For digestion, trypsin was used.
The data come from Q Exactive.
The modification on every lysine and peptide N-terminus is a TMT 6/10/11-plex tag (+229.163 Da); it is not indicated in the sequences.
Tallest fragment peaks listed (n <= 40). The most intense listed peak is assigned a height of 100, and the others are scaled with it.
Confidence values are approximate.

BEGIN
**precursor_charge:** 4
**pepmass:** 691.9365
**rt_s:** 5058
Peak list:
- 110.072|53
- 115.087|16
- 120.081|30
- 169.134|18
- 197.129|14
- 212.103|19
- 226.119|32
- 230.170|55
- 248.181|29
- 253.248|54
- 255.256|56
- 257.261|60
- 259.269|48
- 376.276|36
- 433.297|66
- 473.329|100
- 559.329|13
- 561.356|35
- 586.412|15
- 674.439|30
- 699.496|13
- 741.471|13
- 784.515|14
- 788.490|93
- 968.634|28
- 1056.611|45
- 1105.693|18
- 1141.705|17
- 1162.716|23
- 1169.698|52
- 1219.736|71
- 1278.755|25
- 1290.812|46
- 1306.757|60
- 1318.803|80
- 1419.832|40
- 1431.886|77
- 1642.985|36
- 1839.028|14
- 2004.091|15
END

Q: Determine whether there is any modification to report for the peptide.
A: No modifications to list.

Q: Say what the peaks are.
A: {"110.072": "H immonium", "230.170": "cleaved tag", "376.276": "y1", "473.329": "y2", "586.412": "y3", "699.496": "y4", "784.515": "b6", "968.634": "b8", "1105.693": "b9", "1162.716": "b10", "1219.736": "b11", "1290.812": "a12", "1318.803": "b12", "1431.886": "b13", "1642.985": "b15"}

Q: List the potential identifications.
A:
  LLAGVTIAHGGVLPNINPVLLPK (confident)

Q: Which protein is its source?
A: Histone H2A (KIW84_034592, A0A9D5B1D0, Pisum sativum), residues 102 to 124; number of other genes with the same peptide: 5.

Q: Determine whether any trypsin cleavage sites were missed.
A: Zero.

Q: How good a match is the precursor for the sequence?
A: Calc. m/z 691.9359, error +0.9 ppm.

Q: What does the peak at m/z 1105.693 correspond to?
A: m/z 1105.693 is b9: the first 9 residues (LLAGVTIAH), charge 1+.